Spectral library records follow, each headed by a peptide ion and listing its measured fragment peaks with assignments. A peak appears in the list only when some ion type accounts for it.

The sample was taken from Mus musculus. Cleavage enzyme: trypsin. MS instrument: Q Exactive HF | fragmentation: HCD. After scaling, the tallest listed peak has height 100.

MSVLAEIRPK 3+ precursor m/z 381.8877
129.102 30 y_1-H2O
130.086 7 y_1-NH3
147.112 14 y_1
191.084 22 a_2
201.068 5 b_2-H2O
219.078 11 b_2
244.164 9 y_2
257.178 4 y_4^2+
282.180 2 SVL-H2O internal
300.136 6 b_3-H2O
300.190 9 SVL internal
312.694 4 y_5-H2O^2+
314.170 4 LAE internal
318.147 3 b_3
357.217 9 y_6^2+
399.232 5 EIR internal
400.265 10 y_3
413.759 17 y_7^2+
470.271 7 AEIR internal
506.809 3 y_9^2+
513.348 38 y_4
624.382 4 y_5-H2O
642.391 47 y_5
695.416 3 y_6-H2O
696.402 4 y_6-NH3
713.427 100 y_6
809.486 3 y_7-NH3
826.511 55 y_7
Match confidence: very strong, 99%